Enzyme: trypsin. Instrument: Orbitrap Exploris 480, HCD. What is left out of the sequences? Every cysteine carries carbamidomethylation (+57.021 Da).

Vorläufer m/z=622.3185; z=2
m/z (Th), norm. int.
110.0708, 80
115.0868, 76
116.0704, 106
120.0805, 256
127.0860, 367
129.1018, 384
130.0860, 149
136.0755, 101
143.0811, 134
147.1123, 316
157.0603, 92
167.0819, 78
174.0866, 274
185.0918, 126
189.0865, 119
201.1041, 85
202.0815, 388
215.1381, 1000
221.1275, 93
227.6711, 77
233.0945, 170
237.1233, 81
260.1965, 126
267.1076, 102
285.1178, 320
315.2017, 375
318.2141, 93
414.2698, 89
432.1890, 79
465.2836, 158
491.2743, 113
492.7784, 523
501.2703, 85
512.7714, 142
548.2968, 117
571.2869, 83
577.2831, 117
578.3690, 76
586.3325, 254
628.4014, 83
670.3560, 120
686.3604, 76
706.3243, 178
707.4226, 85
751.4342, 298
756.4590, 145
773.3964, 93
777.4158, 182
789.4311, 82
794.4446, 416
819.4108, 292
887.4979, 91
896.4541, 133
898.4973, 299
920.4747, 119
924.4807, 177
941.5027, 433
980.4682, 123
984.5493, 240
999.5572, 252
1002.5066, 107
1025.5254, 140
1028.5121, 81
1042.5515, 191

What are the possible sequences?
#1 NSTFSEIFK(carb)K	very likely

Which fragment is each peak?
y7 at 941.5027 | y6 at 794.4446 | b2 at 202.0815 | y1-18 at 129.1018 | b3-18 at 285.1178 | y1 at 147.1123 | a2 at 174.0866 | F immonium at 120.0805 | y8 at 1042.5515 | y6-17 at 777.4158 | y7-17 at 924.4807 | y3 at 465.2836 | y1-17 at 130.0860 | y8-18^2+ at 512.7714 | y8-17 at 1025.5254 | y2 at 318.2141 | y5 at 707.4226 | b4-18 at 432.1890 | y4 at 578.3690

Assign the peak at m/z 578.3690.
At m/z 578.3690: y4, corresponding to the last 4 residues (IFKK), charge 1+.

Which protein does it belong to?
Transketolase (TKT, P29401), residues 344 to 353.

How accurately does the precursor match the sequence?
The error is -1.6 ppm relative to the theoretical m/z of 622.3195.